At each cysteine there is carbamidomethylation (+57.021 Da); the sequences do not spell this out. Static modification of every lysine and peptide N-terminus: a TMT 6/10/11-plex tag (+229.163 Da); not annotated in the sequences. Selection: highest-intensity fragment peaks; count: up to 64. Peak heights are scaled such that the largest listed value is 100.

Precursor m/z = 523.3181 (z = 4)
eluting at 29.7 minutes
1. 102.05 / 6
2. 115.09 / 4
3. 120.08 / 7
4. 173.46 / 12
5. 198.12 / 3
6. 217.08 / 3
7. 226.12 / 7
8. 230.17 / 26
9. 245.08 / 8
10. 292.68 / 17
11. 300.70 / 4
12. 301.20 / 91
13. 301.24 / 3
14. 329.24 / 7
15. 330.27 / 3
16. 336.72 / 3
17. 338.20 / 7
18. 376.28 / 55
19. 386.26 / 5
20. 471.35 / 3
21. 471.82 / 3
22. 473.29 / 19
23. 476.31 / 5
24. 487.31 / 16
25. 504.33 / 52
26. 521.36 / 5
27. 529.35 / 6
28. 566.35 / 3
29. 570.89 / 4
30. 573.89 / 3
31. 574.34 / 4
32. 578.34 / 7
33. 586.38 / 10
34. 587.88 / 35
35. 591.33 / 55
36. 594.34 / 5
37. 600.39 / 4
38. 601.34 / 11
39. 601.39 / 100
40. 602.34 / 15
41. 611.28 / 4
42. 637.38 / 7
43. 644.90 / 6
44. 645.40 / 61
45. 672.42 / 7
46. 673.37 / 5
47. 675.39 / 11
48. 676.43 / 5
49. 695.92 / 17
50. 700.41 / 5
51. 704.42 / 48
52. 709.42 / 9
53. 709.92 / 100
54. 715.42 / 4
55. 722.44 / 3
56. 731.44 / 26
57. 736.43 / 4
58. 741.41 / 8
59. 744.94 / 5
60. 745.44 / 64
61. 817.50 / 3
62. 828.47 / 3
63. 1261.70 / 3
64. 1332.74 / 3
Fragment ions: y1 376.28; y2 504.33; y3 601.39; y3^2+ 301.20; y4 672.42; y4^2+ 336.72; y7^2+ 637.38; b1 329.24; b2 476.31; b3 591.33; b4 704.42; b5 817.50; b6^2+ 587.88; b7^2+ 645.40; b8^2+ 709.92; b9^2+ 745.44; y2-NH3 487.31; y3-NH3^2+ 292.68; b9-H2O^2+ 736.43; a1 301.24; int(PQ-CO) 198.12; int(DE-CO) 217.08; int(PQ) 226.12; int(DE) 245.08; int(LK) 471.35; int(KD) 473.29; int(LKD) 586.38; int(KDE) 602.34; int(KDEA) 673.37; int(LKDE) 715.42; imm(E) 102.05; imm(F) 120.08; cleaved tag 230.17
Ranked matches:
1. VFDLLKDEAPQK (0.99)
Modifications: only the fixed ones
Intensity explained: 81%
From protein: Probable bifunctional dTTP/UTP pyrophosphatase/methyltransferase protein (ASMTL, O95671)
Protein positions: 309-320
Taxon: Homo sapiens
Measured neutral mass: 2089.243 Da

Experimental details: The sample was obtained from Homo sapiens. Recorded for this sample: material: sperm from semen; clinical group: normal. Digestion: trypsin. Instrument = Orbitrap Fusion; fragmentation = HCD.